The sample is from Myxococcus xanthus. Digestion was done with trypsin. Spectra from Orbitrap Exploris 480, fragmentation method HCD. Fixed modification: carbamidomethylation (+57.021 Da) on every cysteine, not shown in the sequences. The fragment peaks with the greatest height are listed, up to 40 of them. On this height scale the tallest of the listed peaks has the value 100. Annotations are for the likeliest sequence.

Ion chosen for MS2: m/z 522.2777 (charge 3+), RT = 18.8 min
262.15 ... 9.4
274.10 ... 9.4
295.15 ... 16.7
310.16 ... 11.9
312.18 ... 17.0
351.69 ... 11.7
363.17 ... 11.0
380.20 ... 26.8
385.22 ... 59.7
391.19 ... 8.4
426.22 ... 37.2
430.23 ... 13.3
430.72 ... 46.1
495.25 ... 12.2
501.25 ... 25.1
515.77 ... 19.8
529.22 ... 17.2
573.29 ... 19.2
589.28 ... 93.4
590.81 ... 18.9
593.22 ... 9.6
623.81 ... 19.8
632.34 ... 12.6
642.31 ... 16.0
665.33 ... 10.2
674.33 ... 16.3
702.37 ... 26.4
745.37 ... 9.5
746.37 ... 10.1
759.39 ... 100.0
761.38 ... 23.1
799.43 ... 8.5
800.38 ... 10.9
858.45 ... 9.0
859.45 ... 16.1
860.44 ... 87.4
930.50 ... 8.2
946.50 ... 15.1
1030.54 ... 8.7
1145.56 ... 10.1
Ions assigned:
799.43 y7
946.50 y8 +F
590.81 y10(2+) +PH
385.22 b3 +RLD
Proposed peptide: RLDPHFEAPNQIK 0.90
Elemental formula: C70H109N21O20
Calculated mass: 1563.8158 Da
Error: -2.9 ppm
Matched intensity: 11%
Backbone bonds with an ion: 3 of 12
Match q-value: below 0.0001
Residues the ladder does not order: R1-D3, P4-H5, E7-K13
Another precursor seems to contribute: M(ox)ATTDGLTGLYNHR (3+, m/z 522.58): y2 312.18, y3 426.22, y4 589.28, b6 593.22, y5 702.37, y6 759.39, y7 860.44, y9 1030.54, y10 1145.56